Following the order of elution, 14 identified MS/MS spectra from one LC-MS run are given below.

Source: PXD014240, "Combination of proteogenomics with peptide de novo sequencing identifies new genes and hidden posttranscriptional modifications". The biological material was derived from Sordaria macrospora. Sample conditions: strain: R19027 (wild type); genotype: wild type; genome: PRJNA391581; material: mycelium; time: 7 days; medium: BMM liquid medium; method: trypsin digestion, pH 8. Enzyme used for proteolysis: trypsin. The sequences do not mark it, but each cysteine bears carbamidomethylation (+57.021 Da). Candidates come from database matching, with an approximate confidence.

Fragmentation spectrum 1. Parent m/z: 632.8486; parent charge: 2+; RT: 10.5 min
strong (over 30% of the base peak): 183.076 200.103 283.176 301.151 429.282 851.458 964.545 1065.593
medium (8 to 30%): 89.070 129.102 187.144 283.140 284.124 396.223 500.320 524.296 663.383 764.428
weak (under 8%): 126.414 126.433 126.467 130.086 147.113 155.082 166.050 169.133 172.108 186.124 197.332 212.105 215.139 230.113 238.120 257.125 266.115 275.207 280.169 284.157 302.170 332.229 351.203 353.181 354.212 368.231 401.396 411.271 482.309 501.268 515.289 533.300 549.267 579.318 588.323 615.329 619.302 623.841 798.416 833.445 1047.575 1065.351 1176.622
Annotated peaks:
* 129.102 = y1-H2O
* 130.086 = y1-NH3
* 147.113 = y1
* 155.082 = PG internal
* 172.108 = a2
* 183.076 = b2-NH3
* 186.124 = GK internal
* 187.144 = TL-CO internal
* 200.103 = b2
* 215.139 = TL internal
* 230.113 = QT internal
* 275.207 = y2
* 283.140 = b3-H2O
* 283.176 = PGK internal
* 284.124 = b3-NH3
* 301.151 = b3
* 302.170 = TLS internal
* 332.229 = y3
* 354.212 = APGK internal
* 396.223 = b4-H2O
* 411.271 = y4-H2O
* 429.282 = y4
* 500.320 = y5
* 501.268 = b5
* 524.296 = y10-H2O 2+
* 533.300 = y10 2+
* 588.323 = y11-H2O 2+
* 623.841 = precursor-H2O 2+
* 663.383 = y6
* 764.428 = y7
* 833.445 = y8-H2O
* 851.458 = y8
* 964.545 = y9
* 1047.575 = y10-H2O
* 1065.593 = y10
* 1176.622 = y11-NH3
Peptide matches:
- AQTLSTYAPGKK | almost certain, 99%

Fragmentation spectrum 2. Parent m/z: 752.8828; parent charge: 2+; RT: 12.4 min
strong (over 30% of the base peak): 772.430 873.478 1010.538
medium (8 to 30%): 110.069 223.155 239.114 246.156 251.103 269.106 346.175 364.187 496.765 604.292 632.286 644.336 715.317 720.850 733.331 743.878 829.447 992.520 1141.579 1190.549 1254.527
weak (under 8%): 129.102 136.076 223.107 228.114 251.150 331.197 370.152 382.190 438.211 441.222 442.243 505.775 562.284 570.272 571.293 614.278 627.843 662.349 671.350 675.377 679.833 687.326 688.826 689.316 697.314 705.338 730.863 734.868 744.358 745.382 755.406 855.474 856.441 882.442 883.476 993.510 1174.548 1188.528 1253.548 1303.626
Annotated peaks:
* 110.069 = immonium H
* 129.102 = y1-H2O
* 136.076 = immonium Y
* 223.107 = a2
* 239.114 = HT internal
* 251.103 = b2
* 269.106 = MH internal
* 331.197 = y3
* 346.175 = b3-H2O
* 364.187 = b3
* 370.152 = MHT internal
* 382.190 = IMH internal
* 442.243 = PSTR internal
* 496.765 = y9-H2O 2+
* 505.775 = y9 2+
* 562.284 = y10-H2O 2+
* 571.293 = y10 2+
* 604.292 = a5
* 614.278 = b5-H2O
* 632.286 = b5
* 662.349 = y12-H2O 2+
* 671.350 = y12 2+
* 675.377 = y6
* 679.833 = b12 2+
* 705.338 = a6
* 715.317 = b6-H2O
* 733.331 = b6
* 743.878 = precursor-H2O 2+
* 755.406 = y7-NH3
* 772.430 = y7
* 855.474 = y8-H2O
* 873.478 = y8
* 992.520 = y9-H2O
* 993.510 = y9-NH3
* 1010.538 = y9
* 1141.579 = y10
Peptide matches:
- YSIMHTPSTRPSK | almost certain, 99%

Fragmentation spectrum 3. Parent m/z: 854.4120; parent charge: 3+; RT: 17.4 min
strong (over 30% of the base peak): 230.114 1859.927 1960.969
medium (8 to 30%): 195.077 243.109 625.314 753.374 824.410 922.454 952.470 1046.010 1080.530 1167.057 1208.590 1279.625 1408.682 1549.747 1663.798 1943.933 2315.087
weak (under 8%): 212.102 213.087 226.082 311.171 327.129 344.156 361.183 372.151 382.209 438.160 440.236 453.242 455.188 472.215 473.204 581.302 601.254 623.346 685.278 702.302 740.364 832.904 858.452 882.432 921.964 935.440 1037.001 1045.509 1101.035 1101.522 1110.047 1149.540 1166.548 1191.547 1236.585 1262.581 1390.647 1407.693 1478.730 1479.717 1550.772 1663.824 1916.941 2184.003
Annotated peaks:
* 212.102 = b2-H2O
* 213.087 = b2-NH3
* 230.114 = b2
* 243.109 = QN internal
* 311.171 = PVN internal
* 327.129 = b3-NH3
* 344.156 = b3
* 372.151 = NQE internal
* 382.209 = PVNA internal
* 440.236 = y3
* 453.242 = PVNAA internal
* 455.188 = b4-NH3
* 472.215 = b4
* 581.302 = PVNAAQ internal
* 601.254 = b5
* 625.314 = y5
* 685.278 = b6-NH3
* 702.302 = b6
* 753.374 = y6
* 824.410 = y7
* 935.440 = y8-NH3
* 952.470 = y8
* 1037.001 = y19-NH3 2+
* 1045.509 = y19 2+
* 1080.530 = y9
* 1101.035 = y20-NH3 2+
* 1166.548 = y21 2+
* 1208.590 = y10
* 1279.625 = y11
* 1390.647 = y12-NH3
* 1407.693 = y12
* 1478.730 = y13
* 1549.747 = y14
* 1663.798 = y15
* 1859.927 = y17
* 1943.933 = y18-NH3
* 1960.969 = y18
* 2315.087 = y21-NH3
Peptide matches:
- TQNQETPVNAAQAQQQAQGQQHR | almost certain, 99%

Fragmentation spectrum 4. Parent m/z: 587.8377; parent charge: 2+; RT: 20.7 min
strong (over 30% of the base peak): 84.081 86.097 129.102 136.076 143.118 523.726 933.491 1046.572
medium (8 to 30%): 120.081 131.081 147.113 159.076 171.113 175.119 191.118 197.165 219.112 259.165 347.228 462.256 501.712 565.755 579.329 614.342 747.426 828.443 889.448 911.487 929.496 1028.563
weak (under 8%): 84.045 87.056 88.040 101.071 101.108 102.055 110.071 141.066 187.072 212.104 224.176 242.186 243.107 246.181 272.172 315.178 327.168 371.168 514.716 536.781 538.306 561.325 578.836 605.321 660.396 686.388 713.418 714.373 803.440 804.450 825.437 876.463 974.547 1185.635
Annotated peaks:
* 84.045 = immonium E-H2O
* 84.081 = immonium K-NH3
* 86.097 = immonium L/I
* 88.040 = immonium D
* 101.108 = a1
* 102.055 = immonium E
* 129.102 = y1-H2O
* 147.113 = y1
* 224.176 = b2-H2O
* 242.186 = b2
* 246.181 = y2
* 347.228 = y3
* 462.256 = y4
* 561.325 = y5
* 578.836 = precursor-H2O 2+
* 579.329 = precursor-NH3 2+
* 660.396 = y6
* 713.418 = b7
* 747.426 = y7
* 828.443 = b8
* 876.463 = y8
* 911.487 = b9-H2O
* 929.496 = b9
* 933.491 = y9
* 1028.563 = b10
* 1046.572 = y10
Peptide matches:
- KLGESVVDTVK | almost certain, 99%

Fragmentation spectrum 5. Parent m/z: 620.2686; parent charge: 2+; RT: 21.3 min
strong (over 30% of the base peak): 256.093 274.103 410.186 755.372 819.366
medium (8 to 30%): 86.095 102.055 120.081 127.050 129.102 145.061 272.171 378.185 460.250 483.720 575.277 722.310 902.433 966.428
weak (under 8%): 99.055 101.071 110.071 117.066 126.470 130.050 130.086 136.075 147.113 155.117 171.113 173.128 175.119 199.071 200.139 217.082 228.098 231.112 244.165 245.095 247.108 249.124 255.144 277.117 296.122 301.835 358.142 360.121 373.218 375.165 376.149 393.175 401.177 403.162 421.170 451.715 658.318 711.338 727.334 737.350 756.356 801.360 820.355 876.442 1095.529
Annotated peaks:
* 102.055 = immonium E
* 117.066 = a2
* 120.081 = immonium F
* 127.050 = b2-H2O
* 145.061 = b2
* 175.119 = y1
* 199.071 = SE-H2O internal
* 217.082 = SE internal
* 245.095 = PM(+15.99) internal
* 249.124 = EF-CO internal
* 255.144 = y2-NH3
* 256.093 = b3-H2O
* 272.171 = y2
* 274.103 = b3
* 277.117 = EF internal
* 360.121 = PM(+15.99)D internal
* 373.218 = y3
* 378.185 = y7-CH4SO 2+
* 393.175 = a4
* 401.177 = y7-H2O 2+
* 403.162 = b4-H2O
* 410.186 = y7 2+
* 421.170 = b4
* 460.250 = y4
* 483.720 = y8 2+
* 575.277 = y5
* 658.318 = y6-CH4SO
* 722.310 = y6
* 755.372 = y7-CH4SO
* 801.360 = y7-H2O
* 819.366 = y7
* 902.433 = y8-CH4SO
* 966.428 = y8
Peptide matches:
- GSEFPM(+15.99)DSTPR | almost certain, 99%

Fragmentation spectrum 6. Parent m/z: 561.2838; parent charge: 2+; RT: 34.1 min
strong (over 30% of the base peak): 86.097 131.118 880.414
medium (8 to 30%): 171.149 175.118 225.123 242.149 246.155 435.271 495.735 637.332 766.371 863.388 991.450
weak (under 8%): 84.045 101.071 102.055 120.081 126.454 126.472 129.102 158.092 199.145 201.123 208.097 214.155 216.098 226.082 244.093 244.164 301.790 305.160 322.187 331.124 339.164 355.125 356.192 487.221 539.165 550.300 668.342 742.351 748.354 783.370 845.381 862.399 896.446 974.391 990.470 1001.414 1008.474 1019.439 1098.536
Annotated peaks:
* 84.045 = immonium E-H2O
* 86.097 = immonium L/I
* 101.071 = immonium Q
* 102.055 = immonium E
* 120.081 = immonium F
* 158.092 = y1-NH3
* 175.118 = y1
* 214.155 = a2
* 216.098 = NE-CO internal
* 225.123 = b2-NH3
* 226.082 = NE-H2O internal
* 242.149 = b2
* 244.093 = NE internal
* 305.160 = y2-NH3
* 322.187 = y2
* 331.124 = NES internal
* 339.164 = b3-NH3
* 356.192 = b3
* 435.271 = y3
* 495.735 = y8-H2O 2+
* 550.300 = y4
* 637.332 = y5
* 766.371 = y6
* 862.399 = y7-H2O
* 863.388 = y7-NH3
* 880.414 = y7
* 990.470 = y8-H2O
* 991.450 = y8-NH3
* 1008.474 = y8
Peptide matches:
- LQNESDLFR | almost certain, 99%

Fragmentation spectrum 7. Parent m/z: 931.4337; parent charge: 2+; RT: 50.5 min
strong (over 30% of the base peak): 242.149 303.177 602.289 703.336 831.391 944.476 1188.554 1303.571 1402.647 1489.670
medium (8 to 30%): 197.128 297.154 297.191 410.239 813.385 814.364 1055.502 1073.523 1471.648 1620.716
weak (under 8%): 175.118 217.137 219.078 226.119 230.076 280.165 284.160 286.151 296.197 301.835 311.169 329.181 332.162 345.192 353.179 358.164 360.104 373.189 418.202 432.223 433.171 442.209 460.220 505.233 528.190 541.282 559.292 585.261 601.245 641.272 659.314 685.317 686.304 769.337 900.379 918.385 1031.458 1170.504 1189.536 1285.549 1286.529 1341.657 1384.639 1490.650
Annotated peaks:
* 175.118 = y1
* 219.078 = MS internal
* 242.149 = b3
* 286.151 = y2-NH3
* 303.177 = y2
* 332.162 = LMS internal
* 345.192 = a4
* 360.104 = DDE internal
* 373.189 = b4
* 418.202 = y3
* 432.223 = a5
* 433.171 = MSVD internal
* 442.209 = b5-H2O
* 460.220 = b5
* 505.233 = y4
* 541.282 = b6-H2O
* 559.292 = b6
* 585.261 = y5-NH3
* 602.289 = y5
* 685.317 = y6-H2O
* 686.304 = y6-NH3
* 703.336 = y6
* 813.385 = y7-H2O
* 814.364 = y7-NH3
* 831.391 = y7
* 900.379 = b9-H2O
* 918.385 = b9
* 944.476 = y8
* 1031.458 = b10
* 1055.502 = y9-H2O
* 1073.523 = y9
* 1188.554 = y10
* 1285.549 = y11-H2O
* 1286.529 = y11-NH3
* 1303.571 = y11
* 1384.639 = y12-H2O
* 1402.647 = y12
* 1471.648 = y13-H2O
* 1489.670 = y13
* 1620.716 = y14
Peptide matches:
- GALMSVDDELQTPSDQR | almost certain, 99%

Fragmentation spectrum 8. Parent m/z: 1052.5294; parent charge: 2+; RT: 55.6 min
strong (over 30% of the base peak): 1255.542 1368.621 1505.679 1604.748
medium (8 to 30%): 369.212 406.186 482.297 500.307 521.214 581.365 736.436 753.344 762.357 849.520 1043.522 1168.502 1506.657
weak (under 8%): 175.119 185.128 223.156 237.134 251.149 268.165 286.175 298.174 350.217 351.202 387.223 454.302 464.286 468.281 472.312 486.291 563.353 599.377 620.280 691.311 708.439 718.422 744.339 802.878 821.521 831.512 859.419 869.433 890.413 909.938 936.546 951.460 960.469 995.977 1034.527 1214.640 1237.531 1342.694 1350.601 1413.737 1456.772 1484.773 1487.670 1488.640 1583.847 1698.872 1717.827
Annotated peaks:
* 175.119 = y1
* 185.128 = b2
* 223.156 = HL-CO internal
* 237.134 = VH internal
* 251.149 = HL internal
* 268.165 = b3-H2O
* 286.175 = b3
* 350.217 = LVH internal
* 369.212 = b4-H2O
* 387.223 = b4
* 406.186 = y3
* 472.312 = a5
* 482.297 = b5-H2O
* 500.307 = b5
* 521.214 = y4
* 581.365 = b6-H2O
* 599.377 = b6
* 620.280 = y5
* 708.439 = a7
* 718.422 = b7-H2O
* 736.436 = b7
* 744.339 = y7-H2O
* 753.344 = y13 2+
* 762.357 = y7
* 802.878 = y14 2+
* 821.521 = a8
* 831.512 = b8-H2O
* 849.520 = b8
* 859.419 = y15 2+
* 890.413 = y8
* 909.938 = y16 2+
* 936.546 = b9
* 951.460 = y17-H2O 2+
* 960.469 = y17 2+
* 995.977 = y18 2+
* 1043.522 = precursor-H2O 2+
* 1168.502 = y10
* 1214.640 = b11
* 1237.531 = y11-H2O
* 1255.542 = y11
* 1342.694 = b12
* 1350.601 = y12-H2O
* 1368.621 = y12
* 1413.737 = b13
* 1456.772 = a14
* 1484.773 = b14
* 1487.670 = y13-H2O
* 1488.640 = y13-NH3
* 1505.679 = y13
* 1583.847 = b15
* 1604.748 = y14
* 1698.872 = b16
* 1717.827 = y15
Peptide matches:
- LATTLVHLSDYQAAVDCAR | almost certain, 99%

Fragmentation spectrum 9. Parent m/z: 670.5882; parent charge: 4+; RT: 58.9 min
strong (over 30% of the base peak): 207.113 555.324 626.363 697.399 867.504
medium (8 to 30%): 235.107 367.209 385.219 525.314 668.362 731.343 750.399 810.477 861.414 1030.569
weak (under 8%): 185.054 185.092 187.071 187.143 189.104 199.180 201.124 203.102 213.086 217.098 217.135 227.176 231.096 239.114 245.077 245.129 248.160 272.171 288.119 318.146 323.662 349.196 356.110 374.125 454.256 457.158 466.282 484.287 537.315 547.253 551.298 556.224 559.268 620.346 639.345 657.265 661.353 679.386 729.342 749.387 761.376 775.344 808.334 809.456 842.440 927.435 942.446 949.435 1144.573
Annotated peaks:
* 203.102 = TE-CO internal
* 207.113 = a2
* 213.086 = TE-H2O internal
* 217.098 = b2-H2O
* 231.096 = TE internal
* 235.107 = b2
* 239.114 = HT internal
* 245.077 = ED internal
* 248.160 = y2
* 318.146 = b3-H2O
* 367.209 = y3-H2O
* 385.219 = y3
* 466.282 = y4-H2O
* 484.287 = y4
* 537.315 = y5-H2O
* 555.324 = y5
* 626.363 = y6
* 679.386 = y7-H2O
* 697.399 = y7
* 808.334 = b7
* 810.477 = y8
* 867.504 = y9
* 1030.569 = y10
Peptide matches:
- FSTEDEVIKLGNDSNYGLAAAVHTK | highly likely, 90%

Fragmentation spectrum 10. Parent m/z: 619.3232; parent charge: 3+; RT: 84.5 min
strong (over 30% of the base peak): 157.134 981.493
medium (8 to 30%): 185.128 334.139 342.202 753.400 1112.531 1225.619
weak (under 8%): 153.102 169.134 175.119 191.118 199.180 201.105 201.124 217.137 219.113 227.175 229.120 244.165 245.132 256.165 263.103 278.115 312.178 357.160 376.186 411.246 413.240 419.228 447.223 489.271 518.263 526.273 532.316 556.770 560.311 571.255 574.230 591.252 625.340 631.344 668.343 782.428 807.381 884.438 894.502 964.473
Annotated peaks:
* 157.134 = a2
* 175.119 = y1
* 185.128 = b2
* 191.118 = AF-CO internal
* 199.180 = IL-CO internal
* 201.124 = DI-CO internal
* 217.137 = LM-CO internal
* 219.113 = AF internal
* 227.175 = IL internal
* 229.120 = DI internal
* 245.132 = LM internal
* 256.165 = b3
* 263.103 = FD internal
* 312.178 = y2
* 334.139 = AFD internal
* 342.202 = DIL internal
* 357.160 = PMQ internal
* 376.186 = FDI internal
* 411.246 = y3
* 447.223 = LAFD internal
* 489.271 = FDIL internal
* 518.263 = b5
* 526.273 = y4
* 556.770 = y9 2+
* 571.255 = PMQVD internal
* 625.340 = y5
* 631.344 = b6
* 753.400 = y6
* 884.438 = y7
* 964.473 = y8-NH3
* 981.493 = y8
* 1112.531 = y9
* 1225.619 = y10
Peptide matches:
- ALAFDILMPMQVDVHR | almost certain, 99%

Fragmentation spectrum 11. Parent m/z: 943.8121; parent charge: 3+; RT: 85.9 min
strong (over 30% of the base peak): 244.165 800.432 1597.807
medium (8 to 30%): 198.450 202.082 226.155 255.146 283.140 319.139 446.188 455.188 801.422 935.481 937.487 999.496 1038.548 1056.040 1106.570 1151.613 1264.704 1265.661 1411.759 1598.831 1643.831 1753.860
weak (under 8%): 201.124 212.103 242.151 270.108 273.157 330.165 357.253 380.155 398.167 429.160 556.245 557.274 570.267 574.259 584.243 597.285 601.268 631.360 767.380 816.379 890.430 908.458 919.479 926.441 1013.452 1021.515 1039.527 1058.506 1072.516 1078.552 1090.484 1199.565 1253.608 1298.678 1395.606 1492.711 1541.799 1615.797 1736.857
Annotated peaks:
* 202.082 = b3
* 212.103 = PN internal
* 226.155 = y2-H2O
* 244.165 = y2
* 283.140 = b4-H2O
* 319.139 = NGF internal
* 330.165 = TLD internal
* 357.253 = y3
* 398.167 = b5-NH3
* 455.188 = b6-NH3
* 557.274 = PNMTI internal
* 601.268 = b7-H2O
* 800.432 = y7
* 816.379 = b9-NH3
* 919.479 = y8-H2O
* 937.487 = y8
* 1021.515 = y9-NH3
* 1038.548 = y9
* 1058.506 = b11-H2O
* 1151.613 = y10
* 1264.704 = y11
* 1411.759 = y12
Peptide matches:
- GGSVNGFTLDQGVGEFILTHPNMTIPK | highly likely, 90%

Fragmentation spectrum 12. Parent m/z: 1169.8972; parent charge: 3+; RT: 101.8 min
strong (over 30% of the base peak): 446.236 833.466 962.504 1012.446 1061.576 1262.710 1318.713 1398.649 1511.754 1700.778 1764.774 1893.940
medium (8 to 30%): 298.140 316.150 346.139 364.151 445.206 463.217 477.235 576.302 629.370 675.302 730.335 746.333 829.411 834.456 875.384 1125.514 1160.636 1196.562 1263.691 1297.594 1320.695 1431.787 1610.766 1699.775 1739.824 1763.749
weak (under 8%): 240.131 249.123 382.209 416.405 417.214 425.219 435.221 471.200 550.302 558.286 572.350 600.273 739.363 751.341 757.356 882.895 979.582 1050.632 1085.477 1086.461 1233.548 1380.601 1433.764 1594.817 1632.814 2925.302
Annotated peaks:
* 298.140 = DSL-H2O internal
* 316.150 = DSL internal
* 471.200 = b6-H2O
* 572.350 = y6
* 629.370 = y7
* 675.302 = b7
* 833.466 = y9
* 962.504 = y10
* 1061.576 = y11
* 1160.636 = y12
* 1318.713 = y14
* 1431.787 = y15
* 1610.766 = b33 2+
Peptide matches:
- GLGGGM(+15.99)WWESSADKEGPDSLIGTVVEGFGGVGALR | highly likely, 90%

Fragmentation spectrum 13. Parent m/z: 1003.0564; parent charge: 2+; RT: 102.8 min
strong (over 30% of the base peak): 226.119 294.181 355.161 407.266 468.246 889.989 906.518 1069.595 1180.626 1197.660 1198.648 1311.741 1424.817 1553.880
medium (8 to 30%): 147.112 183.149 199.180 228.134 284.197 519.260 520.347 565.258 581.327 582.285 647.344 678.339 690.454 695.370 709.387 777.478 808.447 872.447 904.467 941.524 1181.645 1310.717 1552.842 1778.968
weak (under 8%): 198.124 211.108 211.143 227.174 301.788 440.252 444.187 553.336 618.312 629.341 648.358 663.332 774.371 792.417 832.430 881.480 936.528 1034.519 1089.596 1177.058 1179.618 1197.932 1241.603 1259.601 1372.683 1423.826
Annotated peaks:
* 147.112 = y1
* 211.108 = b2-NH3
* 228.134 = b2
* 284.197 = GLI internal
* 294.181 = y2
* 355.161 = PQE internal
* 407.266 = y3
* 468.246 = PQEL internal
* 520.347 = y4
* 565.258 = b5-NH3
* 581.327 = PQELL internal
* 582.285 = b5
* 678.339 = b6-NH3
* 690.454 = y6
* 695.370 = b6
* 709.387 = PQELLQ internal
* 777.478 = y7
* 808.447 = b7
* 906.518 = y8
* 936.528 = b8
* 1069.595 = y9
* 1179.618 = y10-H2O
* 1180.626 = y10-NH3
* 1197.660 = y10
* 1310.717 = y11
* 1372.683 = b12
* 1423.826 = y12
* 1552.842 = y13
Peptide matches:
- LNPQELLQYESGLIIFK | almost certain, 99%

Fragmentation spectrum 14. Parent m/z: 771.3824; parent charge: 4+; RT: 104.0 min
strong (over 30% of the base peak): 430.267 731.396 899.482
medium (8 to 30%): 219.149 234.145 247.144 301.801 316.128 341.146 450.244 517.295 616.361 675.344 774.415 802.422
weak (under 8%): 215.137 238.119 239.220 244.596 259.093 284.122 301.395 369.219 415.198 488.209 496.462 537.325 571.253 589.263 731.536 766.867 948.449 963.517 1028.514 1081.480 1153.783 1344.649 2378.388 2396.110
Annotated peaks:
* 215.137 = TL internal
* 219.149 = a2
* 234.145 = y2
* 247.144 = b2
* 259.093 = EE internal
* 284.122 = PAD internal
* 316.128 = WE internal
* 341.146 = PEN internal
* 415.198 = WEV internal
* 430.267 = y4
* 450.244 = y9 2+
* 488.209 = PENF internal
* 517.295 = y5
* 589.263 = PENFT internal
* 616.361 = y6
* 675.344 = b5
* 731.396 = y7
* 766.867 = precursor-H2O 4+
* 774.415 = b6
* 802.422 = y8
* 899.482 = y9
* 1028.514 = y10
* 1344.649 = b11-H2O
Peptide matches:
- VFIWEVPENFTLYTDAEEPADVSPVSK | highly likely, 90%